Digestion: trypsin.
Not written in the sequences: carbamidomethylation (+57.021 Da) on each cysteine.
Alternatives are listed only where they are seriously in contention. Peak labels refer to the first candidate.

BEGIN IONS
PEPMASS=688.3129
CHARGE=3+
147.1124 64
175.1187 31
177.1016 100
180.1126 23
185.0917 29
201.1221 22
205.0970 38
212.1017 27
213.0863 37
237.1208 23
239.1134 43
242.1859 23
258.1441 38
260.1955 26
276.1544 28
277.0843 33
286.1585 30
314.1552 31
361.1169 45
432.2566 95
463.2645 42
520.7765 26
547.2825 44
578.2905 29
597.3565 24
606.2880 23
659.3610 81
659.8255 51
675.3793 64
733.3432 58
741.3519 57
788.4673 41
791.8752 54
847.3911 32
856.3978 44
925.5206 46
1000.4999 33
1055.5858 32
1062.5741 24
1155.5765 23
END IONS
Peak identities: {"175.12": "y1", "177.10": "a2", "205.10": "b2", "242.19": "int(LK)", "258.14": "int(LGS)", "277.08": "int(M(ox)E)", "432.26": "y4", "463.26": "y8++", "520.78": "y9++", "547.28": "y5", "578.29": "y10++", "659.83": "y11++", "675.38": "y6", "741.35": "y12++", "788.47": "y7", "791.88": "y13++", "847.39": "y14-H2O++", "856.40": "y14++", "925.52": "y8", "1155.58": "y10"}
Top candidate: GFM(ox)ETYYDDHLKDLGSR
Conf.: secure, 99%
Close rivals: none
Formula: C90H131N23O31S | Calculated mass: 2061.9102 Da | Precursor mass error: +3.2 ppm | Measured neutral mass: 2061.917 Da | Order not fixed by the main ion series: G1-F2, L14-S16